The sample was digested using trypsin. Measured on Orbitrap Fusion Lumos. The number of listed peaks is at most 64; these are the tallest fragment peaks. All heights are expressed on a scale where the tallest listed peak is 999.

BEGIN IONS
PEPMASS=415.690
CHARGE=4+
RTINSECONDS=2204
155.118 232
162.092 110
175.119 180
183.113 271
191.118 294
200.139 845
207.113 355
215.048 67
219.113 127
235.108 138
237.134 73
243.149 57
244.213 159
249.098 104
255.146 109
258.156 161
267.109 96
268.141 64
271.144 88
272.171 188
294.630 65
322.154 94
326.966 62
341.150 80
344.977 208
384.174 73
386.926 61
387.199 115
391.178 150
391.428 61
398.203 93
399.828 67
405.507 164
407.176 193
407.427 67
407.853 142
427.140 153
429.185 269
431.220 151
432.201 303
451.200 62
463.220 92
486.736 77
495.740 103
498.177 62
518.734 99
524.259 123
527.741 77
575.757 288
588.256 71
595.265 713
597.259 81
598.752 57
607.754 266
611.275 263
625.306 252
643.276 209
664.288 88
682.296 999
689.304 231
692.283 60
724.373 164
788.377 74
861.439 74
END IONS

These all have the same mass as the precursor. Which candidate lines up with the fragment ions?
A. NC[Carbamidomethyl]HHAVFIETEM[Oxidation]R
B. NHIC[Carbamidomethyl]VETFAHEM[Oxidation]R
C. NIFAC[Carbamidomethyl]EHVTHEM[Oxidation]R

C fits best.

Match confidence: secure
Peaks accounted for:
200.139	a2+
575.757	y9-CH4SO++
429.185	y10+++
607.754	y9++
611.275	y10-CH4SO++
625.306	y5-CH4SO+
689.304	y5+
643.276	y10++
175.119	y1+
405.507	y9+++
724.373	y6-CH4SO+
258.156	y2-CH4SO+
427.140	internal C[Carbamidomethyl]EH
431.220	y7-CH4SO++
524.259	y4-CH4SO+
387.199	y3-CH4SO+
495.740	y8-CH4SO++
518.734	y8-H2O++
322.154	y2+
463.220	y7++
527.741	y8++
861.439	y7-CH4SO+
788.377	y6+
588.256	y4+
294.630	y4++
451.200	y3+
498.177	internal AC[Carbamidomethyl]EH
598.752	y9-H2O++